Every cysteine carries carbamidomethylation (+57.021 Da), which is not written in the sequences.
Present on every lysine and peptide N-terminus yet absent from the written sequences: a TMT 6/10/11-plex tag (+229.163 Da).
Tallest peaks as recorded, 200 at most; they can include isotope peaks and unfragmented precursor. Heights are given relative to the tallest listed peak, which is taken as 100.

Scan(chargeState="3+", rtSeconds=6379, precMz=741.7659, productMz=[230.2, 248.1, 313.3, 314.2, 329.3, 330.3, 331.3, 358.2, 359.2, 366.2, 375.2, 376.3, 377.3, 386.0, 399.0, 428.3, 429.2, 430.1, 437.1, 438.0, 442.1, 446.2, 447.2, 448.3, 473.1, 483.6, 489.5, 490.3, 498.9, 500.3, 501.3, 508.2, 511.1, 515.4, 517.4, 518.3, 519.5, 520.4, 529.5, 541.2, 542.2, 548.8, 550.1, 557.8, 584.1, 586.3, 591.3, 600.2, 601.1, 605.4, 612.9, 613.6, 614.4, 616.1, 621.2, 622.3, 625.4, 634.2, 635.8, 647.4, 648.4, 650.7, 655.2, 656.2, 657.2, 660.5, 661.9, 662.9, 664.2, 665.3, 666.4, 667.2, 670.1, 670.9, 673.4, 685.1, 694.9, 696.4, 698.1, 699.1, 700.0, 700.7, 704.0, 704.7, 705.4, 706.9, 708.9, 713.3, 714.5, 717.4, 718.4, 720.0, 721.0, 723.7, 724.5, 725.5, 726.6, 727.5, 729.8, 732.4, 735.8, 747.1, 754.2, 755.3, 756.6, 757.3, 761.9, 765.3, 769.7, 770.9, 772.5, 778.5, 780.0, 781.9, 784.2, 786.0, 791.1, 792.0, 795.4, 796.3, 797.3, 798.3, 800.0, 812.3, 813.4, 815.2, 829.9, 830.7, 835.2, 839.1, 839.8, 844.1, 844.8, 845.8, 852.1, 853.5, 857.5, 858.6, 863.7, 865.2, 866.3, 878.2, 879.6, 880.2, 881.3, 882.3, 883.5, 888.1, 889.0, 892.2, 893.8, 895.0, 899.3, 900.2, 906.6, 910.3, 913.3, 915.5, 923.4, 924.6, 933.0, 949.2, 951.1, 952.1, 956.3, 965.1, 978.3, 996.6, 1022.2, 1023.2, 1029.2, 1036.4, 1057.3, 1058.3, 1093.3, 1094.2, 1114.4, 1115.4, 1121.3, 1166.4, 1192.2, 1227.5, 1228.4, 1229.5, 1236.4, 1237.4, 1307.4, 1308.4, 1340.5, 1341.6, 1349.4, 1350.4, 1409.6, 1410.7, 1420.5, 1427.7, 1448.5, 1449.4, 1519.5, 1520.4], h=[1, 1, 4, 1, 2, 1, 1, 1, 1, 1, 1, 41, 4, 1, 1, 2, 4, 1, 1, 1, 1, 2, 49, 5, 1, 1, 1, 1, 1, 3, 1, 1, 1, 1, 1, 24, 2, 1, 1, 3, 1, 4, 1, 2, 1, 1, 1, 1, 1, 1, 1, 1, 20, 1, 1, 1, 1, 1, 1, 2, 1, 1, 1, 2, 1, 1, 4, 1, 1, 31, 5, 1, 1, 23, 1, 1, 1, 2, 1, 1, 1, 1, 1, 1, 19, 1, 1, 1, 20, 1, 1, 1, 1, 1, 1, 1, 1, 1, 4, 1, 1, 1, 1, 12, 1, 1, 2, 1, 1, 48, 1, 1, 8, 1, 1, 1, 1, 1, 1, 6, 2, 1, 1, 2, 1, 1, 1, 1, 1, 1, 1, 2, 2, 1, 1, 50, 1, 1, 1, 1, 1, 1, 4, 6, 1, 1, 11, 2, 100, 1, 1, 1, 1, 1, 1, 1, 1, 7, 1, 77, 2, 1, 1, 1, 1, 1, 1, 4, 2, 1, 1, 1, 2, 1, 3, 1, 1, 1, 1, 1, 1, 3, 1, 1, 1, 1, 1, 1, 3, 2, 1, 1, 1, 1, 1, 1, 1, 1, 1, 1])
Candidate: VVLDVGSGTGILSMFAAK - 99%
Modifications: only the fixed ones
Molecular formula: C95[13C]8H173N21[15N]2O28S
Monoisotopic mass: 2222.2750 Da
Error: +0.4 ppm
Species: Mus musculus
Neutral mass: 2222.276 Da
Order taken from the database: V1-L3, D4-V5, G6-G10
Explained peaks: 889.0 [b16++]; 924.6 [b17++]; 853.5 [b15++]; 447.2 [y2]; 770.9 [b14-H2O++]; 376.3 [y1]; 665.3 [y4]; 518.3 [y3]; 670.9 [b12++]; 614.4 [b11++]; 714.5 [b13++]; 705.4 [b13-H2O++]; 755.3 [b5]; 883.5 [y6]; 780.0 [b14++]; 915.5 [b17-H2O++]; 796.3 [y5]; 880.2 [b16-H2O++]; 448.3 [y2 isotope]; 666.4 [y4 isotope]; 996.6 [y7]; 429.2 [y2-H2O]; 377.3 [y1 isotope]; 548.8 [b10-H2O++]; 661.9 [b12-H2O++]; 541.2 [b3]; 1227.5 [b11]; 500.3 [y3-H2O]; 647.4 [y4-H2O]; 557.8 [b10++]; 519.5 [y3 isotope]; 797.3 [y5 isotope]; 1228.4 [b11 isotope]; 648.4 [y4-H2O isotope]; 430.1 [y2-H2O isotope]; 542.2 [b3 isotope]; 501.3 [y3-H2O isotope]

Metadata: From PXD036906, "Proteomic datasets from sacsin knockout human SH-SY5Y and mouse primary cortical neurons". The specimen is from Mus musculus. The protease used was trypsin. Spectra were acquired by CID fragmentation. Expect fragment mass errors of up to 0.5 m/z.